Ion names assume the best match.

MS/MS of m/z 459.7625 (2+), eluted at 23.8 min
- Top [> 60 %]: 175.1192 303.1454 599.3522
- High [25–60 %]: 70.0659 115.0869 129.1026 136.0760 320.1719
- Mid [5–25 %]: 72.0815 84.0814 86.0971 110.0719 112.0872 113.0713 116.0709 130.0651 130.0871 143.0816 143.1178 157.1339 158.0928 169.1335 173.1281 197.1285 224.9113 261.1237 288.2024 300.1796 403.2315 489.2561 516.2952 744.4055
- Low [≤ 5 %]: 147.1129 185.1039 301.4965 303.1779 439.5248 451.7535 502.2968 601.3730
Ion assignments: 70.0659 -> imm(P) | 72.0815 -> imm(V) | 86.0971 -> imm(L/I) | 112.0872 -> imm(R-NH3) | 136.0760 -> imm(Y) | 158.0928 -> y1-NH3+ | 169.1335 -> int. PV-CO | 175.1192 -> y1+ | 197.1285 -> int. PV | 300.1796 -> y5++ | 303.1454 -> b2-NH3+ | 320.1719 -> b2+ | 403.2315 -> y3+ | 502.2968 -> y4+ | 516.2952 -> b4+ | 599.3522 -> y5+ | 744.4055 -> b6+
Hits:
1. YRPVLDR [almost certain]
Theoretical neutral mass: 917.5083 Da | Error: +2.3 ppm | Bond coverage: 4 of 6 | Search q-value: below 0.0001 | Protein's organism: Streptomyces peucetius

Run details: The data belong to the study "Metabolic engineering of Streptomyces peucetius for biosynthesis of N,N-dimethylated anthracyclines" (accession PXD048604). Organism of origin: Streptomyces peucetius subsp. caesius. Proteolysis: trypsin. Instrument: Q Exactive HF (fragmentation by HCD).